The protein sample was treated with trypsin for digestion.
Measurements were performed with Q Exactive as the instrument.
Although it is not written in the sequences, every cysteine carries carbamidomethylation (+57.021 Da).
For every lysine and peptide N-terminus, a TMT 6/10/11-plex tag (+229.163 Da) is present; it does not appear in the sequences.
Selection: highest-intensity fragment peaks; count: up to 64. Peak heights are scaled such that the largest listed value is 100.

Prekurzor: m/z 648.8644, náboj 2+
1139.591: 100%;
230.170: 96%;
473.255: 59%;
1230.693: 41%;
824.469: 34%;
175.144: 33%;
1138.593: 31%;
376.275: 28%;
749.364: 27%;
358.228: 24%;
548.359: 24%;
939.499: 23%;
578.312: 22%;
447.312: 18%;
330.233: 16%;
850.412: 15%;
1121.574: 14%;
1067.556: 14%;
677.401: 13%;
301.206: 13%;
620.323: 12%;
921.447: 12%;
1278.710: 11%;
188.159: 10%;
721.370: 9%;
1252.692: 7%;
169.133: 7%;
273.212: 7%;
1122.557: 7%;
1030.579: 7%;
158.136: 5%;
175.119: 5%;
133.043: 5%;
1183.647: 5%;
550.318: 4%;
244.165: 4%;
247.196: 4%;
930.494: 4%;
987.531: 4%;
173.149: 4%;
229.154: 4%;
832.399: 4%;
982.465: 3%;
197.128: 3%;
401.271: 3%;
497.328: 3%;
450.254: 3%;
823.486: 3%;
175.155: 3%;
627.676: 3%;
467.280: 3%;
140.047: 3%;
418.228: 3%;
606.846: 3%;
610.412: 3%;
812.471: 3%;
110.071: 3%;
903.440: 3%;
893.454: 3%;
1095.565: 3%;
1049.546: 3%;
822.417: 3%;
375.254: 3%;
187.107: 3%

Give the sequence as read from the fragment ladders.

Precursor: m/z 648.8644; charge: 2+; neutral mass: 1295.714 Da.

y series, reading in from the C-terminus, initial value water plus a proton (19.018):
y1 376.275: +357.257 = K(+229.16)
y2 447.312: +71.037 = A
y3 548.359: +101.047 = T
y4 677.401: +129.042 = E
y5 824.469: +147.068 = F
y6 939.499: +115.030 = D
Last y ion to MH+: 357.22 = Q with the terminal +229.16

b ions read from the N-terminal end; the starting point is a proton (1.007):
b1 358.228: +357.221 = Q with the terminal +229.16
b2 473.255: +115.027 = D
b3 620.323: +147.068 = F
b4 749.364: +129.041 = E
b5 850.412: +101.048 = T
b6 921.447: +71.035 = A
Delta mass, final b ion to full peptide (MH+ minus water): 357.26 = K(+229.16)

Peptide matched to the spectrum: QDFETAK, computed mass 1295.713 Da.

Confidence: very strong, 99%
Identified fragments: {"cleaved tag": 230.170, "b2": 473.255, "y5": 824.469, "y1": 376.275, "b4": 749.364, "b1": 358.228, "y3": 548.359, "y6": 939.499, "y2": 447.312, "a1": 330.233, "b5": 850.412, "y4": 677.401, "b3": 620.323, "b6": 921.447, "a4": 721.370, "b5-18": 832.399, "b6-18": 903.440, "a6": 893.454, "a5": 822.417}